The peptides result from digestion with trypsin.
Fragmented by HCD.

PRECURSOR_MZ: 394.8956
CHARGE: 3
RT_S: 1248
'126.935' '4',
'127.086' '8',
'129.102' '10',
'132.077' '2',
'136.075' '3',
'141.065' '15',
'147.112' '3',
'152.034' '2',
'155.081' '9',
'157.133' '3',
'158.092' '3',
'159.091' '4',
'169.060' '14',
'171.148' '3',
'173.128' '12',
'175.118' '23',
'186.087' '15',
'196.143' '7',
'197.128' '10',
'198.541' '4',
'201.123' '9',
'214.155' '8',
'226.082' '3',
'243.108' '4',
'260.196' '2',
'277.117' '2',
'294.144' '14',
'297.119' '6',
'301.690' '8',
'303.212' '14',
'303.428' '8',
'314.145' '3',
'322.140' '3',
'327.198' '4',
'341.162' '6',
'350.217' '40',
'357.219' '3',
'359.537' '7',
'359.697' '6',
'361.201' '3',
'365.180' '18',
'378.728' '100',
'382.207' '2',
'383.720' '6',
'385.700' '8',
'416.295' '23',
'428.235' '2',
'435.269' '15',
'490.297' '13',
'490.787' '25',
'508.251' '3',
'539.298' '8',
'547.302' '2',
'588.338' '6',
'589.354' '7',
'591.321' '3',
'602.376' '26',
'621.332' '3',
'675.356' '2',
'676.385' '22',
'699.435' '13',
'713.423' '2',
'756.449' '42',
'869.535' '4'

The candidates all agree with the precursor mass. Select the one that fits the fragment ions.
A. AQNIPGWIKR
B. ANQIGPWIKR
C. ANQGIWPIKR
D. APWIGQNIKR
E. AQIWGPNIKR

Answer: B

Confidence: 99%
What each peak is: y6++ at 378.728 | y6 at 756.449 | y5++ at 350.217 | y4 at 602.376 | y8-NH3++ at 490.787 | y1 at 175.118 | y3 at 416.295 | y7++ at 435.269 | b2 at 186.087 | b2-NH3 at 169.060 | y2 at 303.212 | y5 at 699.435 | internal-GP at 155.081 | internal-GP-CO at 127.086 | y4++ at 301.690 | b3-NH3 at 297.119 | internal-GPW at 341.162 | immonium W at 159.091 | internal-NQ at 243.108 | y7 at 869.535 | a2 at 158.092 | b3 at 314.145